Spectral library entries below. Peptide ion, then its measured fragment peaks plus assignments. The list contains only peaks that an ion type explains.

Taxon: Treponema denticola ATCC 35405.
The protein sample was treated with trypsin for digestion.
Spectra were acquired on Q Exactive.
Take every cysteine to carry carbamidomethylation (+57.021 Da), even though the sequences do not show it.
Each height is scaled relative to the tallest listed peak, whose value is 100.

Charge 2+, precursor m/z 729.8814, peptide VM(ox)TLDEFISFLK
120.081[100%] (imm F)
129.102[61%] (y1-H2O)
130.086[32%] (y1-NH3)
147.113[67%] (y1)
183.113[29%] (b2-CH4SO)
247.111[92%] (b2)
260.197[48%] (y2)
284.160[20%] (b3-CH4SO)
320.162[11%] (a3)
330.149[23%] (b3-H2O)
348.155[32%] (b3)
358.160[18%] (internal-LDE)
392.145[50%] (internal-DEF)
407.266[35%] (y3)
459.211[24%] (internal-TLDE)
494.298[88%] (y4)
505.226[20%] (internal-LDEF)
607.384[24%] (y5)
754.449[27%] (y6)
788.387[13%] (b7-CH4SO)
883.489[21%] (y7)
998.517[42%] (y8)
1111.601[23%] (y9)
1212.657[29%] (y10)
Chance of being right: 99%

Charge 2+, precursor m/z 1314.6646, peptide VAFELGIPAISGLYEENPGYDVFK
120.081[69%] (imm F)
136.075[12%] (imm Y)
143.118[13%] (a2)
171.113[25%] (b2)
282.181[23%] (internal-IPA)
284.196[20%] (internal-LGI)
294.181[20%] (y2)
300.154[21%] (internal-ELG)
318.181[26%] (b3)
348.155[46%] (internal-AFE)
369.214[11%] (internal-PAIS)
390.202[29%] (internal-FEL)
393.252[13%] (y3)
413.239[13%] (internal-ELGI)
419.228[13%] (a4)
426.235[24%] (internal-PAISG)
433.170[63%] (internal-PGYD)
447.223[43%] (b4)
461.238[22%] (internal-AFEL)
490.266[16%] (y4-H2O)
508.276[19%] (y4)
532.239[29%] (internal-PGYDV)
532.313[12%] (a5)
539.318[21%] (internal-PAISGL)
560.308[13%] (b5)
589.335[28%] (a6)
617.328[44%] (b6)
679.303[14%] (internal-PGYDVF)
825.412[100%] (y7)
939.455[24%] (y8)
1068.497[12%] (y9)
1360.605[11%] (y11)
1617.741[14%] (y14)
1898.917[37%] (y17)
Chance of being right: 99%

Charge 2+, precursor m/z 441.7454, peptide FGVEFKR
120.081[100%] (imm F)
129.102[40%] (internal-GV-CO)
157.097[6%] (internal-GV)
158.092[3%] (y1-NH3)
175.119[29%] (y1)
177.102[8%] (a2)
201.123[4%] (internal-VE-CO)
205.097[15%] (b2)
229.118[3%] (internal-VE)
276.172[4%] (a3)
281.162[5%] (y4-H2O²⁺)
286.139[3%] (internal-GVE)
286.187[5%] (y2-NH3)
303.214[4%] (y2)
304.167[1%] (b3)
339.701[2%] (y5²⁺)
368.211[2%] (y6²⁺)
405.214[1%] (internal-EFK)
433.258[4%] (y3-NH3)
450.282[19%] (y3)
561.315[5%] (y4-H2O)
562.301[3%] (y4-NH3)
579.325[29%] (y4)
678.393[10%] (y5)
718.387[3%] (y6-NH3)
735.415[32%] (y6)
Chance of being right: 99%

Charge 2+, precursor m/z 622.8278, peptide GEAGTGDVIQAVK
129.066[7%] (internal-AG)
129.102[46%] (y1-H2O)
130.086[25%] (y1-NH3)
147.113[39%] (y1)
159.077[78%] (a2)
187.071[100%] (b2)
200.103[7%] (internal-QA)
215.102[6%] (internal-DV)
230.113[7%] (a3)
240.098[6%] (b3-H2O)
242.150[13%] (internal-IQ)
246.181[14%] (y2)
256.093[5%] (internal-TGD-H2O)
258.108[12%] (b3)
272.124[12%] (internal-GDV)
274.103[10%] (internal-TGD)
299.171[9%] (internal-QAV)
313.186[12%] (internal-IQA)
317.218[21%] (y3)
331.125[6%] (internal-GTGD)
385.210[6%] (internal-GDVI)
412.255[10%] (internal-VIQA)
427.265[9%] (y4-H2O)
428.251[15%] (y4-NH3)
445.277[23%] (y4)
485.274[15%] (y10-H2O²⁺)
558.361[24%] (y5)
657.431[15%] (y6)
772.458[10%] (y7)
829.477[27%] (y8)
930.520[7%] (y9)
987.547[12%] (y10)
Chance of being right: 99%